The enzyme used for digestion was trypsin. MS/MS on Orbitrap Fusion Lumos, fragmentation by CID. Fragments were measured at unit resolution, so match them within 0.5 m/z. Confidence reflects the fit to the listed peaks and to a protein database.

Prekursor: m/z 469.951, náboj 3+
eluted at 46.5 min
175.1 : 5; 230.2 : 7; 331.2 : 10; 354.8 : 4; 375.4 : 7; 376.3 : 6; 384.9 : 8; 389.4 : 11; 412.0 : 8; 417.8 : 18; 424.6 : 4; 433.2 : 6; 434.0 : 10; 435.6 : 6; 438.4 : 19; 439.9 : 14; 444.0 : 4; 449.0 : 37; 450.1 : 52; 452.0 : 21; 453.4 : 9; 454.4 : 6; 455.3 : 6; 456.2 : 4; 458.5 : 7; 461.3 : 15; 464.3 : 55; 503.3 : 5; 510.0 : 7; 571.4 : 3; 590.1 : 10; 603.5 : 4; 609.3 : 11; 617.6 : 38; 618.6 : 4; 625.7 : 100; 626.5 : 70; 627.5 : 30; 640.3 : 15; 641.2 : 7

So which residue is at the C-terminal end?
R = arginine.

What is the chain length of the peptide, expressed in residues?
7 residues in total.

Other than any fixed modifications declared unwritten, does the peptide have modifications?
Yes, this peptide has a TMT 6/10/11-plex tag on the N-terminus, carbamidomethylation on C1 and a TMT 6/10/11-plex tag on K6.

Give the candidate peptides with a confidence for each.
[TMT6plex]-C[Carbamidomethyl]IHHVK[TMT6plex]R
P(correct): 0.98

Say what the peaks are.
y1 +R = 175.1, y4^2 +HVK[TMT6plex] = 384.9, y5^2 +H = 453.4, y6^2 +I = 510.0, b2 +[TMT6plex]-C[Carbamidomethyl]I = 503.3, b3 +H = 640.3, b4^2 +H = 389.4, b6^2 +VK[TMT6plex] = 617.6, precursor-H2O^3 = 464.3, b3 iso1 = 641.2